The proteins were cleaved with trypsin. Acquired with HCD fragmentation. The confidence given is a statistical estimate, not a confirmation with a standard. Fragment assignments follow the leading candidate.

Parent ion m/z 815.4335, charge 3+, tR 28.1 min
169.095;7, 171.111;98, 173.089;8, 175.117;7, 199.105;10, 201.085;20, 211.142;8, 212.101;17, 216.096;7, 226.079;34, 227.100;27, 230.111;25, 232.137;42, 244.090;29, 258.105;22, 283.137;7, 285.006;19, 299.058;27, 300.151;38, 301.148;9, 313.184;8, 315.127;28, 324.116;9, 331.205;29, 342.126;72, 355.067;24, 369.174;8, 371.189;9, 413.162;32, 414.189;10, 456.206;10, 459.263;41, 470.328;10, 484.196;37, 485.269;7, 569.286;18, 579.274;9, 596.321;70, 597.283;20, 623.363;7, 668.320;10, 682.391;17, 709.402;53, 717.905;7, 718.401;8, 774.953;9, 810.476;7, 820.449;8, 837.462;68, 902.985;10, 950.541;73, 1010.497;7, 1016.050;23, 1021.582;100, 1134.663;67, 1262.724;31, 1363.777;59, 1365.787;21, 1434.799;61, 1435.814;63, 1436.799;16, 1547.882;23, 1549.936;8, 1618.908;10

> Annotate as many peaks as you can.
175.117 -> y1 +R; 232.137 -> y2 +G; 331.205 -> y3 +V; 459.263 -> y4 +Q; 596.321 -> y5 +H; 709.402 -> y6 +L; 837.462 -> y7 +Q; 950.541 -> y8 +L; 1021.582 -> y9 +A; 1134.663 -> y10 +L; 1262.724 -> y11 +Q; 1363.777 -> y12 +T; 682.391 -> y12 2+; 1434.799 -> y13 +A; 717.905 -> y13 2+; 1547.882 -> y14 +L; 1618.908 -> y15 +A; 902.985 -> y17 2+ +DA; 1016.050 -> y19 2+ +PE; 171.111 -> b2 +VA; 300.151 -> b3 +E; 414.189 -> b4 +N; 820.449 -> y7-NH3; 623.363 -> y11-NH3 2+; 173.089 -> int AT; 199.105 -> int PE-CO; 201.085 -> int AE; 212.101 -> int NP; 216.096 -> int EN-CO; 226.079 -> int EN-H2O; 227.100 -> int PE; 230.111 -> int TQ; 244.090 -> int EN; 258.105 -> int DAA; 283.137 -> int ATQ-H2O; 301.148 -> int ATQ; 313.184 -> int QLA; 315.127 -> int AEN; 324.116 -> int PED-H2O; 342.126 -> int PED; 371.189 -> int DAAL; 413.162 -> int PEDA; 484.196 -> int PEDAA; 597.283 -> int PEDAAL; 718.401 -> y13 2+ 13C; 1435.814 -> y13 13C

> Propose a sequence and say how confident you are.
1) VAENPEDAALATQLALQLHQVGR - 99%

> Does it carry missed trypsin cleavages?
None were missed.

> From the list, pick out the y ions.
y1, y2, y3, y4, y5, y6, y7, y8, y9, y10, y11, y12, y13, y14, y15, y17 and y19.

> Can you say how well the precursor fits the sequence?
The m/z should be 815.4346 in theory, so the error is -1.3 ppm.

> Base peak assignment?
That peak, m/z 1021.582, is y9: the last 9 residues (ALQLHQVGR), charge 1+.